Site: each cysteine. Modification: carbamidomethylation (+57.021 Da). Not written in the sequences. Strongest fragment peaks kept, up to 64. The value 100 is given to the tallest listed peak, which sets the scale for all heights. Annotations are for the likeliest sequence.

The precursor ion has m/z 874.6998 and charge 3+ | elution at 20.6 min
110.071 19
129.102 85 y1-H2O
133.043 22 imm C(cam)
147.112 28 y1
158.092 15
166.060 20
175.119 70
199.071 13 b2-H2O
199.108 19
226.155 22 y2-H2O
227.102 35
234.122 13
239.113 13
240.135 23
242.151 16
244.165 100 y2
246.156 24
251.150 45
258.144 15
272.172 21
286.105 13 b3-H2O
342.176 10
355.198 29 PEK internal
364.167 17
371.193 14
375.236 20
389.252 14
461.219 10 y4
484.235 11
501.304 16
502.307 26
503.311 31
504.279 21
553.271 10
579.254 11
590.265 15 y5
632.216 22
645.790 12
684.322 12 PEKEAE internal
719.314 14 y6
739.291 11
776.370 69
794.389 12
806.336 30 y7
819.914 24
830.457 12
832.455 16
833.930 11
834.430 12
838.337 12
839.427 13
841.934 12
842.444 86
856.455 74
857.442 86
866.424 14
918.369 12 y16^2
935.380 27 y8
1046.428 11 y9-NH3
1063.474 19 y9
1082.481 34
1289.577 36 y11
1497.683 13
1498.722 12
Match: ESSPEKEAEEGCPEKESEEGCPK 90%
Matched intensity: 31% | Cleavages seen: 10 of 22 | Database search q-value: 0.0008 | Taxon: Homo sapiens

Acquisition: Origin (species): Homo sapiens. Experimental condition: strain: HEK293T; material: cells; genotype: control vector; treatment: control (empty vector); extract: anti-Flag immunoprecipitation. The protein sample was treated with trypsin for digestion. Setup: Orbitrap Fusion Lumos, HCD.